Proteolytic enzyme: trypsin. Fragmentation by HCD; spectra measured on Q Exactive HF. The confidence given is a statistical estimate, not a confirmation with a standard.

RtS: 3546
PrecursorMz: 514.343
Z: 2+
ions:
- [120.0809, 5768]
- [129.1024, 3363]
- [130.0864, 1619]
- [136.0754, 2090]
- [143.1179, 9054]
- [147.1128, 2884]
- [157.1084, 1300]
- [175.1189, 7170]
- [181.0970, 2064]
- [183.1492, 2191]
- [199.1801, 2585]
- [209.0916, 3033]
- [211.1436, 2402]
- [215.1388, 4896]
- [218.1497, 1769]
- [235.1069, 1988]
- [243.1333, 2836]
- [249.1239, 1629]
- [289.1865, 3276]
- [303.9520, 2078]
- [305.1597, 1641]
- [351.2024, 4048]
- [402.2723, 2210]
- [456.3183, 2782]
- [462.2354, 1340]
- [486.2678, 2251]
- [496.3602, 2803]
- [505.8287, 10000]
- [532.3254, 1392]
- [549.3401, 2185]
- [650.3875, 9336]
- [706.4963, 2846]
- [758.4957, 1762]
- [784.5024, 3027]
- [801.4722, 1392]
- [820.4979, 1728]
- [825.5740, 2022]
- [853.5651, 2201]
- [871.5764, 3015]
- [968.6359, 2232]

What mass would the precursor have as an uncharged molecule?
From (m/z − 1.00728) × 2 we get 1026.671 Da.

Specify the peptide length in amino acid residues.
The peptide has 8 residues.

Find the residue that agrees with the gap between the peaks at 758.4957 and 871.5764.
Between the peaks lies a gap of 113.0807, matching leucine or isoleucine (L/I), for which the residue mass is 113.0841.

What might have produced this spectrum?
RLLLPLFR
Posterior probability: 0.99

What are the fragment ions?
120.0809 -> imm. F; 157.1084 -> y1-H2O; 175.1189 -> y1; 305.1597 -> y2-NH3; 496.3602 -> b4; 505.8287 -> precursor-NH3++; 532.3254 -> y4; 706.4963 -> b6; 758.4957 -> y6; 825.5740 -> a7; 853.5651 -> b7; 871.5764 -> y7

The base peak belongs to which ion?
Ion precursor-NH3++ is the peak at m/z 505.8287: the whole peptide after loss of ammonia.

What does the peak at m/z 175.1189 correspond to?
The signal at m/z 175.1189 corresponds to y1, namely the last residue (R), charge 1+.

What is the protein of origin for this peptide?
N-terminal Xaa-Pro-Lys N-methyltransferase 1 (NTMT1, Q9BV86), residues 78 to 85.

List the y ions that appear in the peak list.
y1, y4, y6 and y7.